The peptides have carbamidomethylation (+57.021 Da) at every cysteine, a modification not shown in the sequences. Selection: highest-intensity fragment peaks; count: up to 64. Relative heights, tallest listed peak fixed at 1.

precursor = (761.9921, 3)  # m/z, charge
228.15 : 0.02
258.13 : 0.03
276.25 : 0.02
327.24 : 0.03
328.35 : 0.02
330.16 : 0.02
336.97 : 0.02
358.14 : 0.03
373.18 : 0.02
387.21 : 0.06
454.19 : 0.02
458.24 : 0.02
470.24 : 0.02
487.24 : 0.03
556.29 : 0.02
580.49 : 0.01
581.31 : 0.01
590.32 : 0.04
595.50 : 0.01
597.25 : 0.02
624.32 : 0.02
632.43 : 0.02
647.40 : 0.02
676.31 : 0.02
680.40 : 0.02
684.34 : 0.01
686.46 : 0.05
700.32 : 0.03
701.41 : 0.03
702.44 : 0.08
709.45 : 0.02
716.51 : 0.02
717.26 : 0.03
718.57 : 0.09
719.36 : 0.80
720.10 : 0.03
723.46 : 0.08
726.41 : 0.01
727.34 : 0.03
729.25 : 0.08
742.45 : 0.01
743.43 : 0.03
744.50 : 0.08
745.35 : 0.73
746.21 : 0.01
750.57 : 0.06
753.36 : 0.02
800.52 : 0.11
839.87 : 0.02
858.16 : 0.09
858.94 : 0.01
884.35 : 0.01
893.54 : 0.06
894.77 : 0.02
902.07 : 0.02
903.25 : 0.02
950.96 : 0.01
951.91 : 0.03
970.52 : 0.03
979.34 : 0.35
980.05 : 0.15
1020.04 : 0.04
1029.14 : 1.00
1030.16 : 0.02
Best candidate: VQVGDADAASNQSEEEHSHHH, 90%
PTMs: none
Mass error: +0.3 ppm
Matched intensity: 36%
Bonds covered: 5 of 20
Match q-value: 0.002
Protein: Uncharacterized protein YtkA (ytkA, P40768)
Taxon: Bacillus subtilis
Residues whose order the peaks leave open: V1-Q2, G4-D5, A8-H21
Identified fragments: y14^2 = 800.52, y15^2 = 858.16, y16^2 = 893.54, y18^2 = 979.34, y19^2 = 1029.14, b2 = 228.15, b3 = 327.24, y12^2 or y20^3 = 729.25

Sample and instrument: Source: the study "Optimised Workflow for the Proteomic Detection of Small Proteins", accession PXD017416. Biological source: Bacillus subtilis subsp. subtilis str. 168. Recorded for this sample: strain: 168 trp+; material: cells; extract: Lys-C digest; method: LTQ Orbitrap Elite, CID. Ion dissociation was performed by CID. The fragment scans are low resolution (about ±0.5 m/z).